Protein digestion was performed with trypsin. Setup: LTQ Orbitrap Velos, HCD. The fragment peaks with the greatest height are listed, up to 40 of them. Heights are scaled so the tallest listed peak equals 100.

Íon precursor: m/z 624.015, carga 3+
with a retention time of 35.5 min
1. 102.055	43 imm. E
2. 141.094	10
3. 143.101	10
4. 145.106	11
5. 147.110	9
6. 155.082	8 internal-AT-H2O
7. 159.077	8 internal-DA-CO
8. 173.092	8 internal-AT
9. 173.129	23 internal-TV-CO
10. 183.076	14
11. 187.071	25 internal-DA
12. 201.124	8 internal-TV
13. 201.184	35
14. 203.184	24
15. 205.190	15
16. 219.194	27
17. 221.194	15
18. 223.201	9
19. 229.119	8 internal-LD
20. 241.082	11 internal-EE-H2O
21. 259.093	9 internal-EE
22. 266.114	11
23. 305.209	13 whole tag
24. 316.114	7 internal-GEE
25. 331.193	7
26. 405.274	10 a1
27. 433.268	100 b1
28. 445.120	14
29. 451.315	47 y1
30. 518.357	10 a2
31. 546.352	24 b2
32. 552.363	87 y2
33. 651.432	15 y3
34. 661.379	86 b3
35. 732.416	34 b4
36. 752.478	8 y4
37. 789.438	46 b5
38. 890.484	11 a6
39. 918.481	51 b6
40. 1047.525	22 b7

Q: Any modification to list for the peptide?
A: Modified: yes (an iTRAQ 8-plex tag on the N-terminus and an iTRAQ 8-plex tag on K12).

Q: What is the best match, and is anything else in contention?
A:
  [iTRAQ8plex]-QLDAGEEATVTK[iTRAQ8plex], probability 99%

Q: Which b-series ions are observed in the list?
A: b1, b2, b3, b4, b5, b6 and b7.

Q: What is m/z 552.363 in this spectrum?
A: At m/z 552.363 the ion is y2, which denotes the last 2 residues (TK), charge 1+.